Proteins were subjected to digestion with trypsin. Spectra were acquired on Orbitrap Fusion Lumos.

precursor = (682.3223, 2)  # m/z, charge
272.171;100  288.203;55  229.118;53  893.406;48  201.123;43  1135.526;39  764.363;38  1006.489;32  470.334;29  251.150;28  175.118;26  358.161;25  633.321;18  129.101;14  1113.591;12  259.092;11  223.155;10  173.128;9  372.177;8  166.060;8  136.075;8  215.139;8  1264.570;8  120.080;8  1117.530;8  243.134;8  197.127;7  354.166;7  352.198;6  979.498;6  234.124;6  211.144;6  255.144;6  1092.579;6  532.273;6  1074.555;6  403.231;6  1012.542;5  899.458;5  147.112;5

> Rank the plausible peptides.
#1 VEELEMTEDIR	99%

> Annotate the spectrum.
y(1)+ = 175.12, a(2)+ = 201.12, internal EL-CO = 215.14, b(2)+ = 229.12, internal EL = 243.13, internal EE = 259.09, y(2)+ = 288.20, internal EEL-H2O = 354.17, b(3)+ = 358.16, internal EEL = 372.18, y(3)+ = 403.23, y(4)+ = 532.27, y(5)+ = 633.32, y(6)+ = 764.36, y(7)+ = 893.41, y(8)+ = 1006.49, y(9)-H2O+ = 1117.53, y(9)+ = 1135.53, y(10)+ = 1264.57